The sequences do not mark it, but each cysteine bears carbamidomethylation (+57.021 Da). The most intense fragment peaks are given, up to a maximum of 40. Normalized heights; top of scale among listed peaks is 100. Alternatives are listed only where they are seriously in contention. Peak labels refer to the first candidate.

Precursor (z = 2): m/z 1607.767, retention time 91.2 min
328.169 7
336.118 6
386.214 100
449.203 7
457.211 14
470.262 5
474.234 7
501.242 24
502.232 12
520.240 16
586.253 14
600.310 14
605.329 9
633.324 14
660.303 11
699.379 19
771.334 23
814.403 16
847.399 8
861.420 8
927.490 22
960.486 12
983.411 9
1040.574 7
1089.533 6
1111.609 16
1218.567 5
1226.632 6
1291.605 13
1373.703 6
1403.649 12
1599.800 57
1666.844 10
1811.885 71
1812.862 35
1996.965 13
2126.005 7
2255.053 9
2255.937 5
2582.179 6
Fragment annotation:
  386.214 y(3) +PNR
  501.242 y(4) +D
  600.310 y(5) +V
  699.379 y(6) +V
  814.403 y(7) +D
  927.490 y(8) +L
  1040.574 y(9) +I
  1111.609 y(10) +A
  1226.632 y(11) +D
  1373.703 y(12) +F
  1599.800 y(14) +PE
  1811.885 y(16) +PD
  1996.965 y(18) +GQ
  2126.005 y(19) +E
  2255.053 y(20) +E
  1291.605 y(23)++ +PMV
  520.240 b(5)
  633.324 b(6) +L
  861.420 b(8) +PM
  960.486 b(9) +V
  1089.533 b(10) +E
  1218.567 b(11) +E
  1403.649 b(13) +GQ
  502.232 b(5)-H2O
  605.329 a(6)
  328.169 internal PMV
  336.118 internal GYD
  449.203 internal LGYD
  457.211 internal DLPM
  586.253 internal PMVEE
Peptide call: ALGYDLPMVEEGQPDPEFDAILDVVDPNR, 0.99
Mods: none
Chemical formula: C142H216N34O49S
Share of listed intensity explained: 82%
Protein match: Spectrin alpha chain (PSYICH_LOCUS6512, A0A9P0G8J2)
Species: Psylliodes chrysocephalus
Order not shown by the fragments: A1-D5, P7-M8, G12-Q13, P14-D15, P16-E17, P27-R29

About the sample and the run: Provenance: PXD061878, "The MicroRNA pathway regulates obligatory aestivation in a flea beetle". Organism of origin: Psylliodes chrysocephalus. Sample conditions: material: whole body, adult females (pool of 4). For digestion, trypsin was used. The peptide ions were fragmented by HCD; the mass spectrometer was Q Exactive.